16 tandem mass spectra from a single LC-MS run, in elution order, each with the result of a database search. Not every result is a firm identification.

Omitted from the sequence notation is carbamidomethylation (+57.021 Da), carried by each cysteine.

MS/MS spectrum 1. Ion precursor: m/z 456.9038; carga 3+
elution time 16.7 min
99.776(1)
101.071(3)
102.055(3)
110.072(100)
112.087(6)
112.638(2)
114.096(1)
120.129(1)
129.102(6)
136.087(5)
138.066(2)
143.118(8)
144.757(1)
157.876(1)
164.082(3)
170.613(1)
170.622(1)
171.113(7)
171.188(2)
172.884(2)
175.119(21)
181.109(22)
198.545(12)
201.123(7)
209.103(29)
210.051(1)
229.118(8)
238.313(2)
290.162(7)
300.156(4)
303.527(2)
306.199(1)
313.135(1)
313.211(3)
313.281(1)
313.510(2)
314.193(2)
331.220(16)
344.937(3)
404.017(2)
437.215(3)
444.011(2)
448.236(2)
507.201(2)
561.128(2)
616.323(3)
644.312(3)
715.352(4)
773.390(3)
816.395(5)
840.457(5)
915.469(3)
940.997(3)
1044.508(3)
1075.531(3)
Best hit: HAVEVTAQSDRR
Chance of being right: 90%
Ion assignments: Imm-Q (101.071); Imm-E (102.055); Imm-H (110.072); Imm-R-NH3 (112.087); int. AV-CO (143.118); int. AV (171.113); y1 (175.119); a2 (181.109); int. VT (201.123); b2 (209.103); int. VE (229.118); b3-H2O (290.162); int. AVE (300.156); y2-H2O (313.211); y2-NH3 (314.193); y2 (331.220); b4 (437.215); y11^2 (616.323); y5-NH3 (644.312); y6-NH3 (715.352); y7-NH3 (816.395); y8-NH3 (915.469); y9-NH3 (1044.508)

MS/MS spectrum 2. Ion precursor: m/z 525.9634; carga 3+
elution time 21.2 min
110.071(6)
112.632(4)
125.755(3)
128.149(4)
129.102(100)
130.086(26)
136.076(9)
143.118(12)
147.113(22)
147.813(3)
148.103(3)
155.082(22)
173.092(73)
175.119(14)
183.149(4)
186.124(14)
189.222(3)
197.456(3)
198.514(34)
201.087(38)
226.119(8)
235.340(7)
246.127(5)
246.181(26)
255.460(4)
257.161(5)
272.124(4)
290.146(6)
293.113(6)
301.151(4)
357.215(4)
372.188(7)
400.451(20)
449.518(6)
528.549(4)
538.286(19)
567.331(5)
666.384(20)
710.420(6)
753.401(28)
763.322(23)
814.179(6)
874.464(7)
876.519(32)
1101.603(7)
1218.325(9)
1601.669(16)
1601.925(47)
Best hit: AEAGKDKPIKYEVK
Chance of being right: 99%
Ion assignments: y1-H2O (129.102); y1-NH3 (130.086); Imm-Y (136.076); y1 (147.113); a2 (173.092); b2 (201.087); y2 (246.181); int. AGK (257.161); b3 (272.124); int. GKD (301.151); y3-H2O (357.215); int. AGKD (372.188); y4 (538.286); y5 (666.384); y7 (876.519)

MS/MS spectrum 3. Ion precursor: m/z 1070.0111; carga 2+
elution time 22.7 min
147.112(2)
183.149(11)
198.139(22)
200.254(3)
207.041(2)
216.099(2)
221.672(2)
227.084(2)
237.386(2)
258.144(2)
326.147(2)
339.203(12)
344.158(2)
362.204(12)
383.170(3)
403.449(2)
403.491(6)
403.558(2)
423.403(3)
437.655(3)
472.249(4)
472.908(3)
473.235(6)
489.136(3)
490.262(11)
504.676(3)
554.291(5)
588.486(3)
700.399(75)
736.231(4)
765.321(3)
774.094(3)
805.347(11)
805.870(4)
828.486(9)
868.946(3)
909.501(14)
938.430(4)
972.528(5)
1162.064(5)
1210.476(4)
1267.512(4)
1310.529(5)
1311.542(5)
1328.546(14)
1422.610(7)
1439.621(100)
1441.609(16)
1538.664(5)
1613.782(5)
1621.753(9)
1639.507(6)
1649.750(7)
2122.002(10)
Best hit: EFDRQEGSTCTKPIQSQK
Chance of being right: 90%
Ion assignments: y1 (147.112); int. QS (216.099); y2-NH3 (258.144); int. QSQ-H2O (326.147); int. PIQ (339.203); int. QSQ (344.158); y3 (362.204); y4-H2O (472.249); y4-NH3 (473.235); y4 (490.262); int. PIQSQ (554.291); y6 (700.399); b6 (805.347); y7 (828.486); b10 (1210.476); b12-NH3 (1422.610); b12 (1439.621); a14 (1621.753); b14 (1649.750)

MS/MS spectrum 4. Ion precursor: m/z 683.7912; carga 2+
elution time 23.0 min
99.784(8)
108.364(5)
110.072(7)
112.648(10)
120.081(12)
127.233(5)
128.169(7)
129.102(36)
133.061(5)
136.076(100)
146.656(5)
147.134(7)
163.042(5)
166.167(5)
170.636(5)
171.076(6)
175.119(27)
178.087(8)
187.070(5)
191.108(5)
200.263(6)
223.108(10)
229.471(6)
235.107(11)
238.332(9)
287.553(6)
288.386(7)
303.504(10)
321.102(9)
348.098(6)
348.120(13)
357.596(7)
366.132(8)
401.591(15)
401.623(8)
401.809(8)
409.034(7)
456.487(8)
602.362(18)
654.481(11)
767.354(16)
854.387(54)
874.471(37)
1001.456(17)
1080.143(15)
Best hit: YSDFSSTNSSGSK
Chance of being right: 90%
Ion assignments: Imm-F (120.081); y1-H2O (129.102); Imm-Y (136.076); a2 (223.108); b3-H2O (348.120); b3 (366.132); y8 (767.354); y9 (854.387); y10 (1001.456)

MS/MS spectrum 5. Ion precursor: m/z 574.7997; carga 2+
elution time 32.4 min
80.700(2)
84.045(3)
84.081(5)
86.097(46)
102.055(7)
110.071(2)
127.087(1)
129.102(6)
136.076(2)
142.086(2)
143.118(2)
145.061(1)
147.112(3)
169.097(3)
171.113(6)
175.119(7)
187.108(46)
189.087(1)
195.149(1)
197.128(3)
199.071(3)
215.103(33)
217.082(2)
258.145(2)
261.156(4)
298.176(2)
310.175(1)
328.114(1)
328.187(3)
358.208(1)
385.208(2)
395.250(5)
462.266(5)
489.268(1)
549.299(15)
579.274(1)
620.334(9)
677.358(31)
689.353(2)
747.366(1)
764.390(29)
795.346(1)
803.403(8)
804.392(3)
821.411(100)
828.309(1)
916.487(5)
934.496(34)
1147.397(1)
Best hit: DVLGSGASSTVR
Chance of being right: 99%
Ion assignments: Imm-L/I (86.097); int. LG-CO (143.118); int. GS (145.061); int. LG (171.113); y1 (175.119); a2 (187.108); int. ST (189.087); b2 (215.103); int. LGS (258.145); b3-H2O (310.175); b3 (328.187); y3-NH3 (358.208); b4 (385.208); y4 (462.266); y5 (549.299); y6 (620.334); y7 (677.358); y8-NH3 (747.366); y8 (764.390); y9-H2O (803.403); y9-NH3 (804.392); y9 (821.411); y10-H2O (916.487); y10 (934.496)

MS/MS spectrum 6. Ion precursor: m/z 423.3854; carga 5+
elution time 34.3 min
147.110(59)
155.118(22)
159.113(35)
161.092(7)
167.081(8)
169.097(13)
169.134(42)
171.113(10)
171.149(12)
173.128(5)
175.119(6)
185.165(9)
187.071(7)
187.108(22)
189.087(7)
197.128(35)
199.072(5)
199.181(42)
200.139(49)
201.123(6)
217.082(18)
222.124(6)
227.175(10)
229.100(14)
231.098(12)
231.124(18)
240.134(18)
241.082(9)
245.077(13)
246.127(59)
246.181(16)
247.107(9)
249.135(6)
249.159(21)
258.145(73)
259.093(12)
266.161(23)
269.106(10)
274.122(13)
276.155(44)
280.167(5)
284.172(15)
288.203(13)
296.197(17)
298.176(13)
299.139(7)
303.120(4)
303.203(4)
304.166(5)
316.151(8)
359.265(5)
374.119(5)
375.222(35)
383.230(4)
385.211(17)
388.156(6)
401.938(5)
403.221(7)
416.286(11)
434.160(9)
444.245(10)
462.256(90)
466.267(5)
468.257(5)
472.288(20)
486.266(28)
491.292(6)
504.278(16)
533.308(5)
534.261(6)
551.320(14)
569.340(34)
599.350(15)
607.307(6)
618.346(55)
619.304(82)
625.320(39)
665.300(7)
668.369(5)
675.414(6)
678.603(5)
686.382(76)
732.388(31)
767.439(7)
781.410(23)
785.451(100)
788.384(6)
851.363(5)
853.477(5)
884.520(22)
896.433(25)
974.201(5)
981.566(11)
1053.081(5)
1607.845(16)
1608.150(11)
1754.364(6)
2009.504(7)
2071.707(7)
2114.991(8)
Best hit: KHHMMGETDEEYYSVEK
Chance of being right: 99%
Ion assignments: y1 (147.110); b2-NH3 (249.135); y2-H2O (258.145); b2 (266.161); y2 (276.155); int. SVE (316.151); int. DEE (374.119); y3 (375.222); b3-H2O (385.211); b3 (403.221); y4-H2O (444.245); y4 (462.256); b4 (534.261); y5-H2O (607.307); y5 (625.320); b5 (665.300); y6 (788.384); b7 (851.363)

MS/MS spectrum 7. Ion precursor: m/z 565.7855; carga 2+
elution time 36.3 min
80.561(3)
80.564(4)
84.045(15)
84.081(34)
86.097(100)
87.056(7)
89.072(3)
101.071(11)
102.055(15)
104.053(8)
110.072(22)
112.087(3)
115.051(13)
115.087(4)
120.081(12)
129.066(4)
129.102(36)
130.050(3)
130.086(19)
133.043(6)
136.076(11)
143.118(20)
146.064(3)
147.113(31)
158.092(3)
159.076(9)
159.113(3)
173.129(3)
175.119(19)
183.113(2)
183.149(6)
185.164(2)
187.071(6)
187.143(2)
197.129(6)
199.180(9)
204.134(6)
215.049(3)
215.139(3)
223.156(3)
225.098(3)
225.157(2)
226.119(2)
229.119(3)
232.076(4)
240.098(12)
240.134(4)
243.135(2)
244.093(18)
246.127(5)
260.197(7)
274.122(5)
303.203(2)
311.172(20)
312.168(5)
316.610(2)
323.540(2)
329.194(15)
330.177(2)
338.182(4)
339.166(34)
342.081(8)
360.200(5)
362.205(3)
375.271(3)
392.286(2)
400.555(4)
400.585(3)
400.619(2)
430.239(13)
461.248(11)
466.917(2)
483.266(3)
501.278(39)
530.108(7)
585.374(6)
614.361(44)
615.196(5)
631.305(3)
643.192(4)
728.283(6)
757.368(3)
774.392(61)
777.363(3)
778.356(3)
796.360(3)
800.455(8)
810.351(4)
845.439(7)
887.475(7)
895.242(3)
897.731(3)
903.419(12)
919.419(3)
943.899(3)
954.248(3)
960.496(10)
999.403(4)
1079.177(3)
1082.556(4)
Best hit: GGEICIATPGR
Chance of being right: 99%
Ion assignments: Imm-E-H2O (84.045); Imm-L/I (86.097); a2 (87.056); Imm-E (102.055); Imm-R-NH3 (112.087); b2 (115.051); Imm-C(cam) (133.043); y1-NH3 (158.092); int. GE-CO (159.076); y1 (175.119); int. GE (187.071); int. EI-CO (215.139); int. EI (243.135); b3 (244.093); int. IC-CO (246.127); int. IC (274.122); y3-NH3 (312.168); y3 (329.194); b4-H2O (339.166); y4 (430.239); y5-H2O (483.266); y5 (501.278); y6 (614.361); y7-NH3 (757.368); y7 (774.392); y8 (887.475)

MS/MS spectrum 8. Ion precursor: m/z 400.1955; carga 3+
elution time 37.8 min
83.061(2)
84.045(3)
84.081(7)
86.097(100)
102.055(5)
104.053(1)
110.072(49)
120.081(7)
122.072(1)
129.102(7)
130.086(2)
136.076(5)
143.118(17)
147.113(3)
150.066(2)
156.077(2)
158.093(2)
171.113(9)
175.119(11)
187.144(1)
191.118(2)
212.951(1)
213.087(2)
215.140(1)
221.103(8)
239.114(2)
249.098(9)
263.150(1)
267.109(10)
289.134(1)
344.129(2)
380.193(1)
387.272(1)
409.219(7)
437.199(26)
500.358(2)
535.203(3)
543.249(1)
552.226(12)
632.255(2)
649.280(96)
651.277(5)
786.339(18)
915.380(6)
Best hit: LGLEHPDMMR
Chance of being right: 99%
Ion assignments: Imm-E-H2O (84.045); Imm-L/I (86.097); Imm-E (102.055); Imm-M (104.053); Imm-H (110.072); a2 (143.118); y1-NH3 (158.093); b2 (171.113); y1 (175.119); int. PD (213.087); int. EH-CO (239.114); int. EH-H2O (249.098); int. EH (267.109); y2-NH3 (289.134); int. PDM (344.129); int. LEH (380.193); y3 (437.199); y4-NH3 (535.203); y9^2 (543.249); y4 (552.226); y5-NH3 (632.255); y5 (649.280); y6 (786.339); y7 (915.380)

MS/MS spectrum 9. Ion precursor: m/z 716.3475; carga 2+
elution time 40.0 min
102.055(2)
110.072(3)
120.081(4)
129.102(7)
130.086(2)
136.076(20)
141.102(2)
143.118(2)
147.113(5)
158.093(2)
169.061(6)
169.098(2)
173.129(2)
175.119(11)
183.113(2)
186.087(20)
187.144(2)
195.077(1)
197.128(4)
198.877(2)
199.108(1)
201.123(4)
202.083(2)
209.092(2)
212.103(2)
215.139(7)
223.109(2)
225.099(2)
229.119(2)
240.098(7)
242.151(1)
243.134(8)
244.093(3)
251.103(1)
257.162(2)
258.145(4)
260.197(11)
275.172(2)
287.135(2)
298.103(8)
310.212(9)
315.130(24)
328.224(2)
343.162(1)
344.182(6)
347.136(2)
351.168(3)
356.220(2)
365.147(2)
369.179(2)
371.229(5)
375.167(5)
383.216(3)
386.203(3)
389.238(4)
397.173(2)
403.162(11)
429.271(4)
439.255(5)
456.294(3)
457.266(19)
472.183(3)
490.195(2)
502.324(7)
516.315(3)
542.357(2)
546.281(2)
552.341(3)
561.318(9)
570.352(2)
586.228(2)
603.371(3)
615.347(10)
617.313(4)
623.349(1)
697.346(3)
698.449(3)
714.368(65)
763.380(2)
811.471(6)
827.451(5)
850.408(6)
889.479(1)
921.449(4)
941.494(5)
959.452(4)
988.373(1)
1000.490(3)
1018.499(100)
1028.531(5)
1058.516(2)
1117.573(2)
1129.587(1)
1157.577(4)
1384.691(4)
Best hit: ANEVPASSDCLLR
Chance of being right: 99%
Ion assignments: Imm-E (102.055); a2 (158.093); b2-NH3 (169.061); y1 (175.119); b2 (186.087); a3 (287.135); b3-NH3 (298.103); b3 (315.130); int. NEV (343.162); b4-NH3 (397.173); y4 (561.318); y6 (763.380); y7 (850.408); y8 (921.449); y9-H2O (1000.490); y9 (1018.499); y10 (1117.573)

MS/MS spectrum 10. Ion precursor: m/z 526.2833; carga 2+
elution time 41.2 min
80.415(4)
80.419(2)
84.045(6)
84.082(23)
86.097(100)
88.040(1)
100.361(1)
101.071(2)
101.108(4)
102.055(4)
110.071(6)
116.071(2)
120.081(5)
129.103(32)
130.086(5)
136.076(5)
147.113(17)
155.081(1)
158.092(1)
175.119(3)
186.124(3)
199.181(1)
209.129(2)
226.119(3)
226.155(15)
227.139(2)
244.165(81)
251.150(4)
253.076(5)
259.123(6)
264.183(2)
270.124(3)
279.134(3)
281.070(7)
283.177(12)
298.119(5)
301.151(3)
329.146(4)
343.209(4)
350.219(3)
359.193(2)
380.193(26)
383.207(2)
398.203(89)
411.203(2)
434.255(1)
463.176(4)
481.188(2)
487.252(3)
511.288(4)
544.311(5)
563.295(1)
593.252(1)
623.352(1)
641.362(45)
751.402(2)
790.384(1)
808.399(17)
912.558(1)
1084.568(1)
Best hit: [-17.0265]-QWIPGKDPK
Chance of being right: 99%
Ion assignments: a1 (84.045); Imm-K-NH3 (84.082); Imm-L/I (86.097); Imm-D (88.040); Imm-Q (101.071); Imm-K (101.108); y1-H2O (129.103); y1-NH3 (130.086); y1 (147.113); int. PG (155.081); int. GK (186.124); y2-H2O (226.155); y2-NH3 (227.139); y2 (244.165); a2 (270.124); int. PGK (283.177); b2 (298.119); int. GKD (301.151); y3 (359.193); a3 (383.207); int. PGKD (398.203); b3 (411.203); y5 (544.311); y6-H2O (623.352); y6 (641.362); b7-H2O (790.384); b7 (808.399)

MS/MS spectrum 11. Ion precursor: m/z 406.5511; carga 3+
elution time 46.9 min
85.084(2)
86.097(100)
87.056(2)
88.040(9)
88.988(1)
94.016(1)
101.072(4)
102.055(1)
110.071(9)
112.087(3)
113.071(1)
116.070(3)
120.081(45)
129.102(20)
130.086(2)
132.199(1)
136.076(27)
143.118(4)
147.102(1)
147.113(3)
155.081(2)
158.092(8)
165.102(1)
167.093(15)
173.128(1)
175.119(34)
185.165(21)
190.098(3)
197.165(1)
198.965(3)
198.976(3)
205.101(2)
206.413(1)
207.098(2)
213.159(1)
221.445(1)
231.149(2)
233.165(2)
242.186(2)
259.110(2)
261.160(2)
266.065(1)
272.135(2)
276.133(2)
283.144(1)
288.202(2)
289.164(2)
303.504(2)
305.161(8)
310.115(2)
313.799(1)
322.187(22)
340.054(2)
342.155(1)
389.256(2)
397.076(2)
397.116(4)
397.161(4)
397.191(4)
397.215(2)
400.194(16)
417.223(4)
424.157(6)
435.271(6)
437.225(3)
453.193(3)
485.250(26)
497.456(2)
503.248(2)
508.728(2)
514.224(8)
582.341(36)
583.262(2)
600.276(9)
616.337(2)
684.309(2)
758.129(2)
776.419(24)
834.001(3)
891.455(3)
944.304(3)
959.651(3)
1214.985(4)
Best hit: KLFQTDYFR
Chance of being right: 90%
Ion assignments: Imm-L/I (86.097); Imm-D (88.040); Imm-Q (101.072); Imm-R-NH3 (112.087); Imm-F (120.081); Imm-Y (136.076); y1-NH3 (158.092); y1 (175.119); int. LF-CO (233.165); b2 (242.186); int. LF (261.160); int. FQ (276.133); y2-NH3 (305.161); y2 (322.187); b3 (389.256); y3 (485.250); y4 (600.276)

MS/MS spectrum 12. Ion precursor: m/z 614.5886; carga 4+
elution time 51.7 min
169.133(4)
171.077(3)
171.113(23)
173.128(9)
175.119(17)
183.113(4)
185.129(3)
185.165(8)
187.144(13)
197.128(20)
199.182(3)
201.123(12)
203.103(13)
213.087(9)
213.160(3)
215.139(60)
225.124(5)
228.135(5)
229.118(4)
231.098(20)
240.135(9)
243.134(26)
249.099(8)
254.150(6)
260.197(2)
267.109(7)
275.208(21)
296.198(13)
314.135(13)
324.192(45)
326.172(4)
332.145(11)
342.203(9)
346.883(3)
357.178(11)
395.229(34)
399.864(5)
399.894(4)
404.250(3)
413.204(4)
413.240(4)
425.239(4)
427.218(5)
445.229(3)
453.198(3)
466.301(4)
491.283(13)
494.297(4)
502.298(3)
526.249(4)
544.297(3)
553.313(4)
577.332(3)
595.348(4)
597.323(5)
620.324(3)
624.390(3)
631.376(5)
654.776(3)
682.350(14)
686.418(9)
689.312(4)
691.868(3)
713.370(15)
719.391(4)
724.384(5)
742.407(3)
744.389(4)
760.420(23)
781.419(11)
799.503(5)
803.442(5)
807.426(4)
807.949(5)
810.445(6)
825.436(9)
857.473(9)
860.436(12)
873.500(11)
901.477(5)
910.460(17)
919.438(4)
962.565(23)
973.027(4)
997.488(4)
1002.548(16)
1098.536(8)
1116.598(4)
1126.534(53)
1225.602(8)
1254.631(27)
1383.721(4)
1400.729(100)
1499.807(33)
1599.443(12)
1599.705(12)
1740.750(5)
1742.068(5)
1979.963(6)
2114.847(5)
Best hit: ELVAVTETIVPGRLEEVESEKK
Chance of being right: 99%
Ion assignments: a2 (215.139); b2-H2O (225.124); b2 (243.134); int. VPG (254.150); y2 (275.208); int. TET-H2O (314.135); b3-H2O (324.192); int. TET (332.145); b3 (342.203); b4-H2O (395.229); y3 (404.250); b4 (413.240); int. TETI (445.229); y4 (491.283); b5-H2O (494.297); int. PGRLE (553.313); b6-H2O (595.348); y5 (620.324); int. PGRLEE (682.350); y12-H2O^2 (691.868); y6 (719.391); b7-H2O (724.384); b8-H2O (825.436); y15^2 (857.473); y12-NH3 (1383.721); y12 (1400.729); y13 (1499.807)

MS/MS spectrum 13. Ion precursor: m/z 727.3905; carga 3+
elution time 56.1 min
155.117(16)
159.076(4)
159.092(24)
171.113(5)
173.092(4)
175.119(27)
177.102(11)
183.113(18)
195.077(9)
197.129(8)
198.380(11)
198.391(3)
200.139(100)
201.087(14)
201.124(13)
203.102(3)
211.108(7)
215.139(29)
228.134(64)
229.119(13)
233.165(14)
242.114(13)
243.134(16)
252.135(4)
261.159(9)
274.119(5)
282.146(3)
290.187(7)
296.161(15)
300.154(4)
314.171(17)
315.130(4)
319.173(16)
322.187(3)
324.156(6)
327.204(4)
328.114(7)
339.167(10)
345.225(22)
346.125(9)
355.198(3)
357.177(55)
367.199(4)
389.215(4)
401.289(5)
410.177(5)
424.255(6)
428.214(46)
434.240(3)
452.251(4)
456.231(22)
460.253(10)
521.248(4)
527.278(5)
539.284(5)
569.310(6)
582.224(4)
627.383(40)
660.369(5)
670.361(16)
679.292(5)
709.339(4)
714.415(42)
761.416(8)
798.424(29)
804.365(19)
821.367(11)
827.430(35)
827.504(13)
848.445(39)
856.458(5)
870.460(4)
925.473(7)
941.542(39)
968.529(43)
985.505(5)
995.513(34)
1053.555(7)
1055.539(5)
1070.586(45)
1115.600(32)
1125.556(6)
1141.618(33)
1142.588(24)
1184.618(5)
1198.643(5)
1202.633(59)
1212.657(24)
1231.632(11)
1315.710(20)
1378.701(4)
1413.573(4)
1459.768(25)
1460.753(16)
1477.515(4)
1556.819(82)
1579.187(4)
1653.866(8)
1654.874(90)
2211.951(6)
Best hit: NIEAVPPGSLSFGIQTIHGSR
Chance of being right: 99%
Ion assignments: int. AV (171.113); int. EA-CO (173.092); y1 (175.119); int. SL-H2O (183.113); int. VP (197.129); a2 (200.139); int. EA (201.087); int. SL (201.124); b2-NH3 (211.108); int. TI (215.139); b2 (228.134); int. PGS (242.114); int. IE (243.134); int. PPG (252.135); int. EAV-H2O (282.146); int. IEA-H2O (296.161); int. EAV (300.154); int. IEA (314.171); y3 (319.173); b3-H2O (339.167); int. PGSL (355.198); b3 (357.177); b4 (428.214); int. PPGSL (452.251); y4 (456.231); b5 (527.278); int. PPGSLS (539.284); y5 (569.310); y6 (670.361); y7 (798.424); y16^2 (827.430); y9 (968.529); y10 (1115.600); y11-H2O (1184.618); y11 (1202.633); y12 (1315.710); y14 (1459.768); y15 (1556.819); y16 (1653.866)

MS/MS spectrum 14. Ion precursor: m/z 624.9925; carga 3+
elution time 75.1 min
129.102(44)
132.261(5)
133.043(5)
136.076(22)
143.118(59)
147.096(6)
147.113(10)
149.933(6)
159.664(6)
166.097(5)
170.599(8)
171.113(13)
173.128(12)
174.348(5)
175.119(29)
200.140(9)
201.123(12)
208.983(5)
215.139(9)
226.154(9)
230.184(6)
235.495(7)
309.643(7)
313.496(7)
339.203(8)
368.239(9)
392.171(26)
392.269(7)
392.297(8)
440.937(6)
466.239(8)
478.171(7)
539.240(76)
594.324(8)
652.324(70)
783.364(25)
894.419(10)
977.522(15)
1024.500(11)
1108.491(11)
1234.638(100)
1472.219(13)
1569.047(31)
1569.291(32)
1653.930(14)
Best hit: GLTMVHPIQLMLFGCR
Chance of being right: 99%
Ion assignments: Imm-C(cam) (133.043); a2 (143.118); b2 (171.113); y1 (175.119); int. LT (215.139); int. PIQ (339.203); y3 (392.171); y4 (539.240); y5 (652.324); y6 (783.364); b9 (977.522); y8 (1024.500); y10 (1234.638)

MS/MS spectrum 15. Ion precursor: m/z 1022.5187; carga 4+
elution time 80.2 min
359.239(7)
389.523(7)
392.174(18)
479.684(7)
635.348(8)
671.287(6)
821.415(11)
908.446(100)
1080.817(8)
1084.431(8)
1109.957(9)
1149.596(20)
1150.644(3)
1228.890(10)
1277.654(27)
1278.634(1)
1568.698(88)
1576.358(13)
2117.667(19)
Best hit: YPTSVPIRDYEALQLHNTDLQNQLQQLSADFEALR
Chance of being right: 60%
Ion assignments: y3 (359.239); y5 (635.348); y7 (821.415); y8 (908.446); y10 (1149.596); y11 (1277.654)

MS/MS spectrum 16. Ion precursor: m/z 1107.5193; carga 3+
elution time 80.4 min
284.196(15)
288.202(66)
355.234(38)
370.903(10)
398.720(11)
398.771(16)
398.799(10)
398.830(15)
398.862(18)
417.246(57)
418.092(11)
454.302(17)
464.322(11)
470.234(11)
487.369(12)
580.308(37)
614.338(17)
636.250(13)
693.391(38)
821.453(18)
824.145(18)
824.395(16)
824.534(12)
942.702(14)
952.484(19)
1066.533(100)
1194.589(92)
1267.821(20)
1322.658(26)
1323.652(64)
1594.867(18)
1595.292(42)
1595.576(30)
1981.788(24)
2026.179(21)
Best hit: VLAAVCGESGDTSQFSEFIQQNMQLYEIR
Chance of being right: 90%
Ion assignments: b3 (284.196); y2 (288.202); b4 (355.234); y3 (417.246); b5 (454.302); y4 (580.308); b6 (614.338); y5 (693.391); y6 (821.453); y7 (952.484); y8 (1066.533); y9 (1194.589); y10 (1322.658)

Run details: Species: Schistosoma mansoni. The sample: material: esophageal fragment; time: adult, 45 days after mouse infection. Digestion protease: trypsin.